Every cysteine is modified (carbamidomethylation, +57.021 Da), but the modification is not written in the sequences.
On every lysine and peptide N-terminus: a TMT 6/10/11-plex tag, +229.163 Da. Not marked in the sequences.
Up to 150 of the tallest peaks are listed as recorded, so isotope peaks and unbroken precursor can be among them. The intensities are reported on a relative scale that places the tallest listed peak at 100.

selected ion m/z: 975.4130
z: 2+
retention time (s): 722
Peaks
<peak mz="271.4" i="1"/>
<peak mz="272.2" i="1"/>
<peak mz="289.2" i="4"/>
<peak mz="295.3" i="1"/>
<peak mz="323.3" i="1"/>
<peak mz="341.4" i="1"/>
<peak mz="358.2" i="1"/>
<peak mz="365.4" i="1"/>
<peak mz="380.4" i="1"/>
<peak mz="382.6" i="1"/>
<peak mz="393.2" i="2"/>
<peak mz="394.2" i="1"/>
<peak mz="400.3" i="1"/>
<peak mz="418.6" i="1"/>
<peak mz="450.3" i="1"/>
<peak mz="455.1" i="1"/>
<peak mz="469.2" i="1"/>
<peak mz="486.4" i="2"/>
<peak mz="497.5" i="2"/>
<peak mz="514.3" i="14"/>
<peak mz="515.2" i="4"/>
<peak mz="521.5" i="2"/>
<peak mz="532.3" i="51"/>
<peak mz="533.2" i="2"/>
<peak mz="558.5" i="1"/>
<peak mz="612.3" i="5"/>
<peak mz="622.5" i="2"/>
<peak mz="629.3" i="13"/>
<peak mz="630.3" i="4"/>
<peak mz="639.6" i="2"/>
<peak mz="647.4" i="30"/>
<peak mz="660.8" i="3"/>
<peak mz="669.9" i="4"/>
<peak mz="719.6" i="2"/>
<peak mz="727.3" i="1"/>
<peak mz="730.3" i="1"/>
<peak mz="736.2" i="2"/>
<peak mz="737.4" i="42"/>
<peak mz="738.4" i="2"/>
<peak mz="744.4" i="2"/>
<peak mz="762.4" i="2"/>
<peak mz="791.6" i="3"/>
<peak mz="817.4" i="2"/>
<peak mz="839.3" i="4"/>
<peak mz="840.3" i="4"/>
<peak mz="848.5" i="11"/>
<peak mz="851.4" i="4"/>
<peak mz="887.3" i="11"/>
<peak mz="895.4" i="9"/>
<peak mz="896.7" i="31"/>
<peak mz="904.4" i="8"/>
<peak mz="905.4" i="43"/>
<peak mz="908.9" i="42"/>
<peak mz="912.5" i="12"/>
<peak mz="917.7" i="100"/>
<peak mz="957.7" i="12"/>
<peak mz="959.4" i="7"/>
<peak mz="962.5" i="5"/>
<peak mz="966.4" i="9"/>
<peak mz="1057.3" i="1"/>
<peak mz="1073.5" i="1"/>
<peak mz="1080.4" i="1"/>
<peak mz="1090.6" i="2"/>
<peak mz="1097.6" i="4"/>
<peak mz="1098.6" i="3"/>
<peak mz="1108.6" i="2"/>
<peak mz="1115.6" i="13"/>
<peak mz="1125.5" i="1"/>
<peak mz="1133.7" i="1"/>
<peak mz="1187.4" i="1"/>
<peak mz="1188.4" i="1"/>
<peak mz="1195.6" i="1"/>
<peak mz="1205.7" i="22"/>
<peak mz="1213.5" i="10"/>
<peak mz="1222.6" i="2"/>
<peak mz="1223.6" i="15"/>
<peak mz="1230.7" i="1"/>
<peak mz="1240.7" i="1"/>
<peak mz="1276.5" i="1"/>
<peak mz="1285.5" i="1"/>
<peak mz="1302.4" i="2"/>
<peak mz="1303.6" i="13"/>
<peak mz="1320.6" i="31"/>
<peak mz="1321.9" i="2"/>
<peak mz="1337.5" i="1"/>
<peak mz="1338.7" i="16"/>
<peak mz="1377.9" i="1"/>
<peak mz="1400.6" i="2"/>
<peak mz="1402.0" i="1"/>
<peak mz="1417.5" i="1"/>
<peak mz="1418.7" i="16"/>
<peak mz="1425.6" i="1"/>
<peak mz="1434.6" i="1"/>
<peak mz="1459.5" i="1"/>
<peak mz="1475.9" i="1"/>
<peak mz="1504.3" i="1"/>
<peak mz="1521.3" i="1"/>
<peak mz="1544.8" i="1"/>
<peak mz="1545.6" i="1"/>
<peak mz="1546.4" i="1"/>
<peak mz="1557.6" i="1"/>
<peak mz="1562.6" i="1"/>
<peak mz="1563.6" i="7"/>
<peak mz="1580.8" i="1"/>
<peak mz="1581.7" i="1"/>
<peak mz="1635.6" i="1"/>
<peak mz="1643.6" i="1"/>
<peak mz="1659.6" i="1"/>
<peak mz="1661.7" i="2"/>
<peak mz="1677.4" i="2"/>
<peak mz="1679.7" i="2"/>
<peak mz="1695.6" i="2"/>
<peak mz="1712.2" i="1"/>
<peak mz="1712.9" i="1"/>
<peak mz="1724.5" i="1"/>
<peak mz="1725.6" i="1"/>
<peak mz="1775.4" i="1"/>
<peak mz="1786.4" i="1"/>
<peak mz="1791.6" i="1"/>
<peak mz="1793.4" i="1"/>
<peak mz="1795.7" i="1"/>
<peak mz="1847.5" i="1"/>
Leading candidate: YGATDRS[Phospho]QDDGGENR 99%
Calculated mass: 1948.8115 Da | Precursor mass error: -0.0 ppm | Explained intensity: 42% | Source protein: RNA-binding protein 10 (RBM10, P98175) | Species: Homo sapiens | Neutral mass: 1948.811 Da | Order taken from the database: Y1-A3, T4-D5, R6-D9, G11-E13, N14-R15
Explained peaks:
289.2  y2
532.3  y5
647.4  y6
1213.5  y10
521.5  b3
737.4  b5
1303.6  b9
1418.7  b10
514.3  y5-H2O
629.3  y6-H2O
959.4  y9-H3PO4
1115.6  y10-H3PO4
719.6  b5-H2O
962.5  b7-H3PO4
1090.6  b8-H3PO4
1205.7  b9-H3PO4
1320.6  b10-H3PO4
660.8  b10-H3PO4++
1563.6  b13-H3PO4
839.3  b14-H3PO4++
966.4  prec-H2O++
533.2  y5 isotope
738.4  b5 isotope

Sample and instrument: The sample was obtained from Homo sapiens. Sample details: strain: ALL-5 primary acute lymphoblastic leukemia cells; material: cells (G1 phase, elutriated); health: acute lymphoblastic leukemia; medium: Iscove's Modified Dulbecco's Medium with supplements; extract: phosphopeptide enriched (TiO2 and Fe-NTA). Proteins were digested with trypsin. Spectra were acquired on Orbitrap Fusion Lumos. Fragment m/z values are accurate only to about 0.5.